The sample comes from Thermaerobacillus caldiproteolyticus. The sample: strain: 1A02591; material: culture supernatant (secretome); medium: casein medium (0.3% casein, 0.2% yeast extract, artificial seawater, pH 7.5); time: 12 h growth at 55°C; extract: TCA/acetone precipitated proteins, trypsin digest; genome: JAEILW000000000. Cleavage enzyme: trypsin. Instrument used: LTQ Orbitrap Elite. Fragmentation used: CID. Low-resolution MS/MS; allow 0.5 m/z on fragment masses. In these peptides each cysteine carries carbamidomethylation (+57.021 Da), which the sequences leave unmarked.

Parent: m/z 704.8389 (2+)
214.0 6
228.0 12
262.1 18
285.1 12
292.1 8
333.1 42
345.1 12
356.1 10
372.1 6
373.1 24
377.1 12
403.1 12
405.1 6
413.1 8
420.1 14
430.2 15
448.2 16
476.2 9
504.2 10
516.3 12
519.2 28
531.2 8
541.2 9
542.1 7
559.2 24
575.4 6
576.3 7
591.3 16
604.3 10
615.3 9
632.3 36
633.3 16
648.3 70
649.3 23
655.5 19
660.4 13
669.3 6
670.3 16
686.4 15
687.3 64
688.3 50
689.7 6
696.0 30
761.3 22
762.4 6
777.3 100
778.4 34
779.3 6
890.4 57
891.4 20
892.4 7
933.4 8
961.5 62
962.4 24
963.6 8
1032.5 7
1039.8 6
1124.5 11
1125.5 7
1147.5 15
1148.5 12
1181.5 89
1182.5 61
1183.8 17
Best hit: VQGYAIEGDVDSR
Estimated confidence: confident
Theoretical neutral mass: 1407.6630 Da
Precursor mass error: +0.2 ppm
Share of listed intensity explained: 68%
Bond coverage: 11 of 12
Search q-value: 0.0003
From protein: YugN-like family protein (HNR31_000886, A0A7W0BX24)
Location: 55-67
Organism: Thermaerobacillus caldiproteolyticus
Peak identities: 777.3 is y7, 1181.5 is y11, 648.3 is y6, 961.5 is y9, 1182.5 is y11 13C, 890.4 is y8, 632.3 is b6, 778.4 is y7 13C, 696.0 is parent-H2O++, 519.2 is b5, 962.4 is y9 13C, 649.3 is y6 13C, 761.3 is b7, 891.4 is y8 13C, 655.5 is y12++, 262.1 is y2, 448.2 is b4, 591.3 is y5, 633.3 is b6 13C, 1147.5 is b11, 430.2 is b4-H2O, 420.1 is a4, 377.1 is y3, 228.0 is b2, 285.1 is b3, 1148.5 is b11 13C, 1124.5 is y10, 604.3 is a6, 615.3 is b6-NH3, 476.2 is y4, 933.4 is b9, 1125.5 is y10 13C, 1032.5 is b10, 762.4 is b7 13C